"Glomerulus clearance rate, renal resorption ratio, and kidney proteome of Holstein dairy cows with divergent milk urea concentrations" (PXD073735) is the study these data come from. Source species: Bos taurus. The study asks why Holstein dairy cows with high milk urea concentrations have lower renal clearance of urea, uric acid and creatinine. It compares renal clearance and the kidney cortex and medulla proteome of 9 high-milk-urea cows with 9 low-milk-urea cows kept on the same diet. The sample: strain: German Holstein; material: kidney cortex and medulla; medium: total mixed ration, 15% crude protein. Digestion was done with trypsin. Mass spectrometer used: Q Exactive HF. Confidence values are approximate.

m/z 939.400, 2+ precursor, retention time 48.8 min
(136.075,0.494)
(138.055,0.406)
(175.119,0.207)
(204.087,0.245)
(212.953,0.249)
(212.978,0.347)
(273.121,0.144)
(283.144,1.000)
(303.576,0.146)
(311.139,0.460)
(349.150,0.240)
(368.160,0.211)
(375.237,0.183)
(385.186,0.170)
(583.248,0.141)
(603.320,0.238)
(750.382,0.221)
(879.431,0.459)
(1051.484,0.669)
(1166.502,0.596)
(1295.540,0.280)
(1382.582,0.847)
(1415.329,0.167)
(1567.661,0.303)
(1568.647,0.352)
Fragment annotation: 136.075 Imm-Y, 175.119 y1+, 273.121 int GQS, 283.144 a2+, 311.139 b2+, 349.150 int YGQ, 368.160 b3+, 375.237 y3+, 583.248 b5+, 603.320 y5+, 750.382 y6+, 879.431 y7+, 1051.484 y9+, 1166.502 y10+, 1295.540 y11+, 1382.582 y12+, 1567.661 y14+
ID: FYGQSEDGDEFNNSIR (firm, 99%)
PTMs: none
Formula: C80H112N22O31
Calculated monoisotopic mass: 1876.7864 Da
Explained intensity: 76%
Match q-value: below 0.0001
Organism: Bos taurus
Measured neutral mass: 1876.785 Da
Order not fixed by the main ion series: F1-Y2, G8-D9, S14-I15